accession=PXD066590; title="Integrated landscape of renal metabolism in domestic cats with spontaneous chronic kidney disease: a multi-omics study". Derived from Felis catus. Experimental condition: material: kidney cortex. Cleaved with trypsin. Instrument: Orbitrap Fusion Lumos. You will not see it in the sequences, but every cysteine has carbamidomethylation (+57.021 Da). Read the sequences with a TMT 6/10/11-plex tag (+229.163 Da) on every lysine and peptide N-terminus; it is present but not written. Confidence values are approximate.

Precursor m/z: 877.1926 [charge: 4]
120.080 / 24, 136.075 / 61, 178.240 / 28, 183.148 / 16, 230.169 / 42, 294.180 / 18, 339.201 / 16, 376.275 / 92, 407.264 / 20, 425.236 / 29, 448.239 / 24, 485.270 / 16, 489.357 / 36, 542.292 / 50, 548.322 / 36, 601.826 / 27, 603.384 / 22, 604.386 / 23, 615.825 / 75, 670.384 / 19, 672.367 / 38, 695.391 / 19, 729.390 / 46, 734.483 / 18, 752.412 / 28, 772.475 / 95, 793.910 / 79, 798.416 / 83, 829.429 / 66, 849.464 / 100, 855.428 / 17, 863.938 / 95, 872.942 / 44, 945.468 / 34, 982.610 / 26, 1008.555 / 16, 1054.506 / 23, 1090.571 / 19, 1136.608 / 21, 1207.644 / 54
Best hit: GVFHGIENFINEASYMSILGM[+15.9949]TPGFGDK
Reliability: 55%
Lower-ranked matches: GVFHGIENFINEASYM[+15.9949]SILGMTPGFGDK (40%)
Positional isomers that this scan does not fully resolve.
Protein's organism: Felis catus
Fragment matches (top candidate):
y(1)	376.275
y(3)	548.322
y(4)	695.391
y(5)	752.412
y(6)	849.464
y(6)²⁺	425.236
b(4)	670.384
b(7)²⁺	485.270
b(8)²⁺	542.292
b(9)²⁺	615.825
b(10)²⁺	672.367
b(11)²⁺	729.390
b(12)²⁺	793.910
b(13)²⁺	829.429
b(14)²⁺	872.942
y(9)-CH4SO	1090.571
b(14)-H2O²⁺	863.938
b(15)-H2O²⁺	945.468
b(17)-H2O²⁺	1054.506
imm(F)	120.080
imm(Y)	136.075
intact tag	230.169